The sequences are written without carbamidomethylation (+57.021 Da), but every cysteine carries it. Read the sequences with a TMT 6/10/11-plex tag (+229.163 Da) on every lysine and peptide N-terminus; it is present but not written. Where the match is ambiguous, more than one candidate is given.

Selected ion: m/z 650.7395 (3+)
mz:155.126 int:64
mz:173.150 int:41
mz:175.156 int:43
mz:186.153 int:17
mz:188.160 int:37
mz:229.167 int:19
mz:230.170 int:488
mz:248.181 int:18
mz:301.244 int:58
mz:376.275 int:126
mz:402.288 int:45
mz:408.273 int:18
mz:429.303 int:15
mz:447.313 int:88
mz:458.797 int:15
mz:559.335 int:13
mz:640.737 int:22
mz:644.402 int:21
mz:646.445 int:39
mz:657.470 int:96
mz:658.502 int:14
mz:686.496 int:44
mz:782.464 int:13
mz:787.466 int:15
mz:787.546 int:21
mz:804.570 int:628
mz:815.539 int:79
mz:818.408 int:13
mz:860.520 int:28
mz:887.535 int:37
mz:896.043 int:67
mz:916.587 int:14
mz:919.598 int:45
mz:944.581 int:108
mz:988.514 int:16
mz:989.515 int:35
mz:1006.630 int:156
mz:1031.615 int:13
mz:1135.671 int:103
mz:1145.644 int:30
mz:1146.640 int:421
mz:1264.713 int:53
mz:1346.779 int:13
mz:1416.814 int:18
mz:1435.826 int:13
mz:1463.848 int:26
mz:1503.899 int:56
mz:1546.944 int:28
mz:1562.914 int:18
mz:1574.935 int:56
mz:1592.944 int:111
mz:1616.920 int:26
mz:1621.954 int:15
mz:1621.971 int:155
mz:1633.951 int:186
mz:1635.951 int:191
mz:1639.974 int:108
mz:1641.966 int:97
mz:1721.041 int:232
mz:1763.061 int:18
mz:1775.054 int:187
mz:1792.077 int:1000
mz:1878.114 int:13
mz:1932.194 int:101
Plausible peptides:
#1 VKEESDKAK - 99%
Chemical formula: C75[13C]16H156N16[15N]4O25
Monoisotopic mass: 1949.1969 Da
Mass error: -0.1 ppm
Backbone bonds with an ion: 8 of 8
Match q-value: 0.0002
Explained peaks: 230.170 is tag ion | 301.244 is a1 | 376.275 is y1 | 408.273 is b3^2+ | 429.303 is y2-18 | 447.313 is y2 | 559.335 is y6-18^2+ | 658.502 is a2 | 686.496 is b2 | 787.546 is a3 | 804.570 is y3 | 815.539 is b3 | 916.587 is a4 | 919.598 is y4 | 944.581 is b4 | 1006.630 is y5 | 1031.615 is b5 | 1135.671 is y6 | 1146.640 is b6 | 1264.713 is y7 | 1503.899 is b7 | 1546.944 is a8 | 1574.935 is b8 | 1621.971 is y8

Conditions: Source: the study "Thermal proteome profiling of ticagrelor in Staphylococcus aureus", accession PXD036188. Sample species: Staphylococcus aureus. Sample details: tmt mix: ticagrelor doses and temperatures (2D thermal proteome profiling). Proteolysis: trypsin. Data acquired on Q Exactive.